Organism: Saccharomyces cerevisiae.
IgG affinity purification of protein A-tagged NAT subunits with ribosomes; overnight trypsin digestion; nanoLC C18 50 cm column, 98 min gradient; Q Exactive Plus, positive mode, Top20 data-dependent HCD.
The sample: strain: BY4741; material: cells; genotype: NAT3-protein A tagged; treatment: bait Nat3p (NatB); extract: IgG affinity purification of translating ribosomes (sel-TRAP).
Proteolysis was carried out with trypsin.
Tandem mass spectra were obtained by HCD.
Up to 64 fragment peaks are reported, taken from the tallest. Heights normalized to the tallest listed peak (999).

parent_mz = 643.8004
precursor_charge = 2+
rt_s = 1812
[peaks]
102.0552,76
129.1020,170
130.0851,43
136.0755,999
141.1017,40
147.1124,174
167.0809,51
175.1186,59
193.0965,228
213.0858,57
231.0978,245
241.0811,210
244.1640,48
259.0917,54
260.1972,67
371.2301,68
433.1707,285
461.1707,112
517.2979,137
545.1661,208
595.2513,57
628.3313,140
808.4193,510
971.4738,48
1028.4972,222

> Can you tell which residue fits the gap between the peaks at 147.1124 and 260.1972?
Observed 113.0848, residue mass 113.0841, matched to leucine or isoleucine (L/I).

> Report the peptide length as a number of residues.
Its length is 10 residues.

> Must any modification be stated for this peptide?
No reportable modification.

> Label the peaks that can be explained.
147.1124 = y1+, 260.1972 = y2+, 517.2979 = y4+, 808.4193 = y6+, 971.4738 = y7+, 1028.4972 = y8+, 259.0917 = b2+, 129.1020 = y1-H2O+, 130.0851 = y1-NH3+, 371.2301 = y3-H2O+, 628.3313 = y5-NH3+, 241.0811 = b2-H2O+, 461.1707 = b4-H2O+, 102.0552 = a1+, 231.0978 = a2+, 136.0755 = imm Y

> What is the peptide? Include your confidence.
- EEGYYQQELK 99%